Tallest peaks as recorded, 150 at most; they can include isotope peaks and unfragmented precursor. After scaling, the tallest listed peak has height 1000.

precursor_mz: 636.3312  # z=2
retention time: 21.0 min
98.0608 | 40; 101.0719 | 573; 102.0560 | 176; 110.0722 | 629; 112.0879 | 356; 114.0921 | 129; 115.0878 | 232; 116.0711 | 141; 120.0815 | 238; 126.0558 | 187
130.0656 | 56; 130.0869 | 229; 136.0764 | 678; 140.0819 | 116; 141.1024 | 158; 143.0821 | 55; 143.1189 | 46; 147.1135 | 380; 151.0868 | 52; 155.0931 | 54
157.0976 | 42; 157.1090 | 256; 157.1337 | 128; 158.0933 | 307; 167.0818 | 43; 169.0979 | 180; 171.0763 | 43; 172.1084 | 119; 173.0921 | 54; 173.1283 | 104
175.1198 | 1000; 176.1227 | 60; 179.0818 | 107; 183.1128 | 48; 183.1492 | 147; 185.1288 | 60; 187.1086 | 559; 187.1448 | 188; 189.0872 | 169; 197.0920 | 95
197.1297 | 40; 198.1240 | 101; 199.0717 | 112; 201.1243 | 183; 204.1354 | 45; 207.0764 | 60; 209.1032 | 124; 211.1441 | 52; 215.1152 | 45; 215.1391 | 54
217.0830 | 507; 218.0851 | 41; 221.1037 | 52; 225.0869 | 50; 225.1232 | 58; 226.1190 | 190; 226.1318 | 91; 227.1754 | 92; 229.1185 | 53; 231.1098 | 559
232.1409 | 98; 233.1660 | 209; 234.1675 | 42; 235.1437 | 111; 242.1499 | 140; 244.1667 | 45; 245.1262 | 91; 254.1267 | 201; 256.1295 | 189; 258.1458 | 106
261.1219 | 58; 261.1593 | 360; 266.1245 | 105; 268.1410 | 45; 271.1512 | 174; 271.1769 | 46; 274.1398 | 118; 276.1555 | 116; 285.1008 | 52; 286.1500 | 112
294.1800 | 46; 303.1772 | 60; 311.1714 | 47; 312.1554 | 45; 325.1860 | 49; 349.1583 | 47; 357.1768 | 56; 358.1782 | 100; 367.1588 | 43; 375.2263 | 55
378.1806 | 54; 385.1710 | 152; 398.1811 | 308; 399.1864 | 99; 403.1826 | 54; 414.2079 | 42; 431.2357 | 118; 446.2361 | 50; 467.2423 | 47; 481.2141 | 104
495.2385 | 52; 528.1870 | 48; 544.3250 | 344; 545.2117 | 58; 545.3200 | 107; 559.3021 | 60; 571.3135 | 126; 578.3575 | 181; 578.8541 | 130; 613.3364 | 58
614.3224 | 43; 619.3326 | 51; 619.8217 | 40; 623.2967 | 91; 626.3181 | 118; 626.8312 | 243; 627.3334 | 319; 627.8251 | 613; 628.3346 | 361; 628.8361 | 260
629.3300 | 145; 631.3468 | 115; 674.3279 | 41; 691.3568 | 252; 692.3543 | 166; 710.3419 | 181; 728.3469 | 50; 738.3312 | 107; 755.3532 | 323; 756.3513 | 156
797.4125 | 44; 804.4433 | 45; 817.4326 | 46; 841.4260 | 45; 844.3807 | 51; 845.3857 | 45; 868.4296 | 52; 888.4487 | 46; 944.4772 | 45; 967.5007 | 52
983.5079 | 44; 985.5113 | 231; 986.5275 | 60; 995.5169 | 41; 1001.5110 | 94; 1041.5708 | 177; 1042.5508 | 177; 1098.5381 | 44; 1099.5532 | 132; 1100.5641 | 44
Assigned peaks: 175.1198 y1, 232.1409 y2, 303.1772 y3, 431.2357 y4, 544.3250 y5, 631.3468 y6, 1001.5110 y9, 271.1512 b2, 728.3469 b6, 841.4260 b7, 157.1090 y1-H2O, 158.0933 y1-NH3, 215.1152 y2-NH3, 286.1500 y3-NH3, 414.2079 y4-NH3, 613.3364 y6-H2O, 614.3224 y6-NH3, 983.5079 y9-H2O, 1098.5381 y10-NH3, 254.1267 b2-NH3, 623.2967 b5-H2O, 312.1554 b5-H2O(2+), 710.3419 b6-H2O, 627.3334 p-H2O(2+), 627.8251 p-NH3(2+), 101.0719 Q immonium, 112.0879 R-NH3 immonium, 176.1227 y1 iso1
Proposed sequence: RNPAW(ox)SLQAGR (60%); alternatively RNP(ox)AWSLQAGR (15%); alternatively something unlisted (25%)
Observed mass: 1270.648 Da

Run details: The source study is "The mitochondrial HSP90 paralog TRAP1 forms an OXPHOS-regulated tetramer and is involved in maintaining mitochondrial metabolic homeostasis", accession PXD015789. Biological source: Homo sapiens. Conditions of this sample: strain: HEK293T; material: mitochondrial lysate pull-down; treatment: bait: TRAP1 wild type. Digested with trypsin. Instrument: Q Exactive; fragmentation: HCD.